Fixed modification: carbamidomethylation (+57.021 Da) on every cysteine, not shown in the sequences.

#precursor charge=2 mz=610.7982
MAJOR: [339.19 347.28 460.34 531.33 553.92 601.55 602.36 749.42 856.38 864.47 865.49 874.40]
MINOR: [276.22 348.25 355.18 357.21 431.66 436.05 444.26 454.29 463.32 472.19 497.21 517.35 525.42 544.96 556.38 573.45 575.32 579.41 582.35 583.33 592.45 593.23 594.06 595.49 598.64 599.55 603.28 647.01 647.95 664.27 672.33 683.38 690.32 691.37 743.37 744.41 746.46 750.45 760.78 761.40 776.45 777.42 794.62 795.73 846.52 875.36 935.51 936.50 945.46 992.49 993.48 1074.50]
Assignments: 601.55: precursor-H2O++, 864.47: y8, 347.28: y3, 874.40: b11, 749.42: y7, 865.49: y8 isotope, 553.92: y12++, 460.34: y4, 531.33: y5, 339.19: b6-H2O, 856.38: b11-H2O, 875.36: b11 isotope, 992.49: y10, 935.51: y9, 472.19: b7, 357.21: b6, 761.40: b10, 750.45: y7 isotope, 993.48: y10 isotope, 945.46: b12, 690.32: b9, 743.37: b10-H2O, 525.42: y11++, 276.22: y2, 582.35: y13++, 672.33: b9-H2O, 936.50: y9 isotope, 1074.50: b13
Rank 1: GGGGGADFAAIAEK
Assignment confidence: 0.99
Modifications: none; Mass error: -1.2 ppm; Intensity explained: 61%; Bonds covered: 12 of 13; Neutral mass: 1219.582 Da

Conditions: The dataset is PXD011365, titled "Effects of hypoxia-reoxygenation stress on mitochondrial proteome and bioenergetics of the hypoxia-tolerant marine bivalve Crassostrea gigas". Sample species: Magallana gigas. Conditions of this sample: material: gill mitochondria; extract: phosphoprotein-enriched mitochondrial proteins. Proteins were digested with trypsin. Fragments were measured at unit resolution, so match them within 0.5 m/z.